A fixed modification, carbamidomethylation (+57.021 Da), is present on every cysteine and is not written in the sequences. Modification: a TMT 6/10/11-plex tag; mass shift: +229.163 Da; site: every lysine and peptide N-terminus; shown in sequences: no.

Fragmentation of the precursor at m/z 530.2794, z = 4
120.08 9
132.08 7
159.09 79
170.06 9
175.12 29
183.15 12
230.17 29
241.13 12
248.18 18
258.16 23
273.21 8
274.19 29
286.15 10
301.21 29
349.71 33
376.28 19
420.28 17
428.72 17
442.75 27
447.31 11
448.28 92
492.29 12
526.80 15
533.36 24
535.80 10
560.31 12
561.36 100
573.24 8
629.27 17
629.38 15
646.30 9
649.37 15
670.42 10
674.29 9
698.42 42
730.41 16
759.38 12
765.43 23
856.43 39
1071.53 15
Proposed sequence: AFIHWVSQPLM[Oxidation]CEVR, 0.90
PTMs: oxidation on M11 | Molecular formula: C93[13C]4H149N24[15N]O24S2 | Theoretical neutral mass: 2117.0753 Da | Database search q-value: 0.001 | Protein match: Glutamine--tRNA ligase (QARS1, P47897) | Organism: Homo sapiens | Measured neutral mass: 2117.088 Da | Order not shown by the fragments: Q8-E13
Ions assigned: b3 (561.36), b2 (448.28), immonium W (159.09), b4 (698.42), y7-CH4SO (856.43), b4++ (349.71), cleaved tag (230.17), y1 (175.12), b1 (301.21), y2 (274.19), b5++ (442.75), a3 (533.36), internal-WV-CO (258.16), a2 (420.28), b7-H2O++ (526.80), y9-CH4SO (1071.53), y6-CH4SO (759.38), b6++ (492.29), b7++ (535.80), a4 (670.42), internal-WV (286.15), y5-CH4SO (646.30), immonium F (120.08), a1 (273.21)

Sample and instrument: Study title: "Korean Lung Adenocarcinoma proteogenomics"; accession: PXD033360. The sample was prepared from Homo sapiens. The proteins had been digested by trypsin. Spectra were acquired by HCD fragmentation; the instrument was Q Exactive.